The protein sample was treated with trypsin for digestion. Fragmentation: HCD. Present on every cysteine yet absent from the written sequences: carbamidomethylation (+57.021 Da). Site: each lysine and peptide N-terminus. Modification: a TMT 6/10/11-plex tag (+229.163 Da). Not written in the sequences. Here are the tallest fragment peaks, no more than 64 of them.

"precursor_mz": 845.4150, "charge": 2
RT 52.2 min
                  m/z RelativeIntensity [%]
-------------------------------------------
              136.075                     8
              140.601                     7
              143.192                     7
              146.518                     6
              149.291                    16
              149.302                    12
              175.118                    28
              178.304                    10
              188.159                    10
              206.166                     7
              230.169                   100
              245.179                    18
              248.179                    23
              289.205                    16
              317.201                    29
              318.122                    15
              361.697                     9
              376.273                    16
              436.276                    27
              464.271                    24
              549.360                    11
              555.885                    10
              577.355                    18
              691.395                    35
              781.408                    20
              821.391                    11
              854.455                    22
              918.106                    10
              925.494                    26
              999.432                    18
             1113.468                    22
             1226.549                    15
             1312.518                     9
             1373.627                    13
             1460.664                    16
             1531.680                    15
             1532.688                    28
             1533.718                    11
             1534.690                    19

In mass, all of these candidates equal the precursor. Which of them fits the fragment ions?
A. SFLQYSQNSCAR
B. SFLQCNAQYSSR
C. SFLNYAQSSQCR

C fits best. Matched fragment ions of the b and y series: 7 for A, 7 for B and 11 for C.

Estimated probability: 99%
Ions assigned:
136.08 imm. Y
175.12 y1
230.17 whole tag
289.21 a1
317.20 b1
318.12 y2-17
436.28 a2
464.27 b2
549.36 a3
577.36 b3
691.40 b4
854.46 b5
925.49 b6
999.43 y8
1113.47 y9
1226.55 y10
1373.63 y11